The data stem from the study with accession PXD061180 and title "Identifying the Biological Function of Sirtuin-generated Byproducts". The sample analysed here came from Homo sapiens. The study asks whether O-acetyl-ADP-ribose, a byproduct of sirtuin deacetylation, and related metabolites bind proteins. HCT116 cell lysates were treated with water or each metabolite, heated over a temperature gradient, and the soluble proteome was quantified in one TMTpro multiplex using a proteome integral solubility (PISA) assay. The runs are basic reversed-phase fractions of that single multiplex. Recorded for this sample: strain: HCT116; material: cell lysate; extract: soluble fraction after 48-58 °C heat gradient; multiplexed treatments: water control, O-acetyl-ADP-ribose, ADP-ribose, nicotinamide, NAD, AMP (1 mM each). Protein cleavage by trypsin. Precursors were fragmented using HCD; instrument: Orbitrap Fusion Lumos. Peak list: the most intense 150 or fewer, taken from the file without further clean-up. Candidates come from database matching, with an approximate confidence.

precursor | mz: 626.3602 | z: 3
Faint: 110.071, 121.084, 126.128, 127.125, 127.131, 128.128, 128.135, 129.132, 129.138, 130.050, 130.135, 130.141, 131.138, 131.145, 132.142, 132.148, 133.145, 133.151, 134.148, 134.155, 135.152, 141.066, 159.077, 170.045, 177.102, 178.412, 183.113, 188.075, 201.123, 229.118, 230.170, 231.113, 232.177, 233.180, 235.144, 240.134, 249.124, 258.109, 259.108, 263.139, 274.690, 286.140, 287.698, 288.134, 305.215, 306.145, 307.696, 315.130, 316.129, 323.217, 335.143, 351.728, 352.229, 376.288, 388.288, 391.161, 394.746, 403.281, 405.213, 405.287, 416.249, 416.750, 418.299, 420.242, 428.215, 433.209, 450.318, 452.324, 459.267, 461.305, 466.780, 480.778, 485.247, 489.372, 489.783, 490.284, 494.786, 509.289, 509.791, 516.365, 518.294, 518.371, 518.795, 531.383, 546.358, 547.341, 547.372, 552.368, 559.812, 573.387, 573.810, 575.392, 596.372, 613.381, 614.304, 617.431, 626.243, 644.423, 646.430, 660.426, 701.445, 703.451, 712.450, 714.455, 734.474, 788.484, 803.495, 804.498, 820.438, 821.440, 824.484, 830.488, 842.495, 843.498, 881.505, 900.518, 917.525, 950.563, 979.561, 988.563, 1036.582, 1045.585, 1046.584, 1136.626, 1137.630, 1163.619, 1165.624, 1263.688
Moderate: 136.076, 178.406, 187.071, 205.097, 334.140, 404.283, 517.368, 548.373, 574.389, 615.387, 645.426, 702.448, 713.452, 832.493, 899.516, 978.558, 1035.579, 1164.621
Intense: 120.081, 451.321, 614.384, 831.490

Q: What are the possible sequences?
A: [TMTpro]-VIGAGEFGEVYK[TMTpro]
Reliability: 0.99

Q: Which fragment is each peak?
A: 120.081: imm. F, 121.084: imm. F iso1, 126.128: reporter ion, 127.125: reporter ion, 127.131: reporter ion, 128.128: reporter ion, 128.135: reporter ion, 129.132: reporter ion, 129.138: reporter ion, 130.135: reporter ion, 130.141: reporter ion, 131.138: reporter ion, 131.145: reporter ion, 132.142: reporter ion, 132.148: reporter ion, 133.145: reporter ion, 133.151: reporter ion, 134.148: reporter ion, 134.155: reporter ion, 135.152: reporter ion, 136.076: imm. Y, 159.077: int. GE-CO, 177.102: int. FG-CO, 187.071: int. GE, 188.075: int. GE iso1, 201.123: int. EV-CO, 205.097: int. FG, 229.118: int. EV, 235.144: int. VY-CO, 258.109: int. AGE, 263.139: int. VY, 286.140: int. GEV, 305.215: cleaved tag, 307.696: y2++, 315.130: int. GAGE, 316.129: int. GEF-H2O, 334.140: int. GEF, 335.143: int. GEF iso1, 376.288: a1, 391.161: int. GEFG, 404.283: b1, 405.287: b1 iso1, 433.209: int. FGEV, 451.321: y1, 452.324: y1 iso1, 489.372: a2, 517.368: b2, 518.371: b2 iso1, 574.389: b3, 575.392: b3 iso1, 596.372: y2-H2O, 614.384: y2, 615.387: y2 iso1, 617.431: a4, 645.426: b4, 646.430: b4 iso1, 702.448: b5, 703.451: b5 iso1, 713.452: y3, 714.455: y3 iso1, 803.495: a6, 804.498: a6 iso1, 824.484: y4-H2O, 831.490: b6, 832.493: b6 iso1, 842.495: y4, 843.498: y4 iso1, 881.505: y5-H2O, 899.516: y5, 900.518: y5 iso1, 950.563: a7, 978.558: b7, 979.561: b7 iso1, 1035.579: b8, 1036.582: b8 iso1, 1136.626: a9, 1137.630: a9 iso1, 1164.621: b9, 1165.624: b9 iso1, 1263.688: b10

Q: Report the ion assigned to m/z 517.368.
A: That peak, m/z 517.368, is b2: the first 2 residues (VI), charge 1+.

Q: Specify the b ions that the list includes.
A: b1, b2, b3, b4, b5, b6, b7, b8, b9 and b10.

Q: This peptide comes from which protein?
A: Ephrin type-B receptor 1 (EPHB1, P54762), residues 624 to 635 (not unique: other genes encoding it, 1).